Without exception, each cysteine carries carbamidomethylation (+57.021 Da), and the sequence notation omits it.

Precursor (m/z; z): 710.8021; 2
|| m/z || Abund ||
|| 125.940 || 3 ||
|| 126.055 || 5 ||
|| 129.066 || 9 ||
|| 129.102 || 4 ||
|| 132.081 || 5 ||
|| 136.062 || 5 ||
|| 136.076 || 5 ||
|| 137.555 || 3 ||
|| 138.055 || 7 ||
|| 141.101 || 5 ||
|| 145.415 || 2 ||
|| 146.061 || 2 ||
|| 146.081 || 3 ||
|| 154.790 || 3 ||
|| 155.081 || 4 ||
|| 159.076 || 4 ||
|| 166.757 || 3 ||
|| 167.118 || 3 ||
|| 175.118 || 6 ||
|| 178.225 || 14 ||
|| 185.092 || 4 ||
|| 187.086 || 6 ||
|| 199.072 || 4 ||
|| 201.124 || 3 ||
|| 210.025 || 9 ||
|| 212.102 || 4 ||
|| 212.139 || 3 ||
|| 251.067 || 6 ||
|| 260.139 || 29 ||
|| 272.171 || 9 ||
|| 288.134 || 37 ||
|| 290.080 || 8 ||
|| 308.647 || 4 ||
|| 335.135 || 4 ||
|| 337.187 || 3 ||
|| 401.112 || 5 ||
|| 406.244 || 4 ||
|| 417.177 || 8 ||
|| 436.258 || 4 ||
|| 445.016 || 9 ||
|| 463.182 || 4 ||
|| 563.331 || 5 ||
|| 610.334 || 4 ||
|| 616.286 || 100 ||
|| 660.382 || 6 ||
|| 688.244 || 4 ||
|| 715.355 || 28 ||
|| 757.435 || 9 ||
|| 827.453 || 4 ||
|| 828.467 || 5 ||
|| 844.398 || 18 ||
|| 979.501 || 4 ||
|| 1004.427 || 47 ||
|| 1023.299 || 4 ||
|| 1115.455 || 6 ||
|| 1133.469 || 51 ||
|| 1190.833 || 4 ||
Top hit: TWECEVPSCPR
Assignment confidence: 0.99
Precursor mass error: -1.0 ppm; Explained intensity: 64%; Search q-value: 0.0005; Precursor neutral mass: 1419.590 Da
Peaks accounted for:
175.12 → y1
272.17 → y2
616.29 → y5
308.65 → y5 2+
715.36 → y6
844.40 → y7
1004.43 → y8
1133.47 → y9
288.13 → b2
417.18 → b3
1115.46 → y9-H2O
688.24 → b5-H2O
260.14 → a2
185.09 → int PS
290.08 → int EC

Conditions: In terms of species, the sample is from Magallana hongkongensis. Method development for extracting proteins from microscopic biominerals, using the larval shells of the Hong Kong oyster. Shell proteins were extracted and analysed by bottom-up proteomics to establish a reproducible workflow. Sample conditions: material: larval shell; time: larva. Protein digestion was performed with trypsin. Instrument and fragmentation method: Orbitrap Fusion Lumos, HCD.